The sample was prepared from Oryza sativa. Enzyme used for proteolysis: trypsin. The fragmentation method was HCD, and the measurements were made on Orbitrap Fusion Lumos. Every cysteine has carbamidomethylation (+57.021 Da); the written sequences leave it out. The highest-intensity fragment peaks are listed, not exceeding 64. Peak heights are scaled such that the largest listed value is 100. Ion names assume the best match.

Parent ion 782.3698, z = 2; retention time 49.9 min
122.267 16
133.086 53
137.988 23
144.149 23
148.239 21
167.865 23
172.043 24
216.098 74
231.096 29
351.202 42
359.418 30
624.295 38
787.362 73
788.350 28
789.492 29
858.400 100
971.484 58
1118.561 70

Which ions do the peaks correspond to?
y3 +GFK 351.20, y6 +SGE 624.30, y7 +Y 787.36, y8 +A 858.40, y9 +I 971.48, y10 +F 1118.56, b2 +TN 216.10, internal TE 231.10

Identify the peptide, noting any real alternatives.
1) TNTEFIAYSGEGFK (99%)

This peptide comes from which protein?
23 kDa subunit of oxygen evolving system of photosystem II (OJ1351_C05.112, A3BGG7), residues 82 to 95; the same sequence is also encoded elsewhere (other genes: 1).